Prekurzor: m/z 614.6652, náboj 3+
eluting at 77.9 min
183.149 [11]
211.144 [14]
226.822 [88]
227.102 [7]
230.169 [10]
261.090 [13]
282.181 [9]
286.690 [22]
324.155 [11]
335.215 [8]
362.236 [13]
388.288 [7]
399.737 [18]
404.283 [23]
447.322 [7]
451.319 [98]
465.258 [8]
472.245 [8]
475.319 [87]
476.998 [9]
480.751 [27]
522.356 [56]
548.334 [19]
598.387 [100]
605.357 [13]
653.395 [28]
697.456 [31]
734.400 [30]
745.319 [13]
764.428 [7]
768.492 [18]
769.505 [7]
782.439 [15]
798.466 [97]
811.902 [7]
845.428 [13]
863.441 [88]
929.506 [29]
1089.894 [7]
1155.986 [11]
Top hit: [+304.2071]-GLPPEMMEMAK[+304.2071]
Estimated confidence: very strong, 99%
Mods: a TMTpro tag on the N-terminus and a TMTpro tag on K11
Error: -0.5 ppm
Share of listed intensity explained: 45%
Backbone bonds with an ion: 8 of 10
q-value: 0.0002
Measured neutral mass: 1840.974 Da
Residues whose order the peaks leave open: P3-E5
Assigned peaks:
m/z 451.319: y1
m/z 522.356: y2
m/z 653.395: y3
m/z 782.439: y4
m/z 362.236: b1
m/z 475.319: b2
m/z 798.466: b5
m/z 929.506: b6
m/z 764.428: y4-H2O
m/z 447.322: a2
m/z 183.149: internal LP-CO
m/z 211.144: internal LP
m/z 227.102: internal PE
m/z 261.090: internal EM
m/z 324.155: internal PPE

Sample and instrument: The protease here was trypsin. The instrument was Orbitrap Fusion Lumos.